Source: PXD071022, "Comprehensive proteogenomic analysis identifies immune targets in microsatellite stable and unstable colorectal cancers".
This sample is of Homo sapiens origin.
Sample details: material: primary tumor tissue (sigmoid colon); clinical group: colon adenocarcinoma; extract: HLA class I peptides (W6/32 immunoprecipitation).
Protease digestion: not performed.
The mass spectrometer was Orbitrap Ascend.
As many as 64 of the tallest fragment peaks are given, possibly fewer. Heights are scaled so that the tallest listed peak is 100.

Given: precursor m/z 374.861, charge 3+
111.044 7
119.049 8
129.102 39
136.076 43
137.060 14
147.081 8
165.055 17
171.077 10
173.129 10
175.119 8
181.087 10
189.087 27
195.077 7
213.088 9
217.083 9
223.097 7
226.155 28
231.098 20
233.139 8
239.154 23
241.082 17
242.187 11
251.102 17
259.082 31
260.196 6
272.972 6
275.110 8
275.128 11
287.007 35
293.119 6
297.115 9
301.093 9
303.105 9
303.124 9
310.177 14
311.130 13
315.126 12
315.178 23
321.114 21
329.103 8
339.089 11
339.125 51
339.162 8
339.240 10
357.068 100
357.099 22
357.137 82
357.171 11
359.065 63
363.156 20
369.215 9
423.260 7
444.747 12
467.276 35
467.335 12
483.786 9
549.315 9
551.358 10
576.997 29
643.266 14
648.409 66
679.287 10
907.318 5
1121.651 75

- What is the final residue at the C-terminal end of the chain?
  Tyrosine, written Y.

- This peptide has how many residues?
  9 amino acid residues.

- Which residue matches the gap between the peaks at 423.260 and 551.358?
  Peak-to-peak difference 128.098; matches lysine (K), residue mass 128.095.

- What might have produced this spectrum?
    SEEEPKLKY (prob. 99%)

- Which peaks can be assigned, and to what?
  {"Y immonium": 136.076, "y2-NH3++": 147.081, "a2": 189.087, "b2": 217.083, "y2": 310.177, "y3": 423.260, "y7-H2O++": 444.747, "y4": 551.358, "y5": 648.409}

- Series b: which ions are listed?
  b2.

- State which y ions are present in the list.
  y2, y3, y4 and y5.

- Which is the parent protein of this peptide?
  Vacuolar protein sorting-associated protein 41 homolog (VPS41, P49754), residues 24 to 32.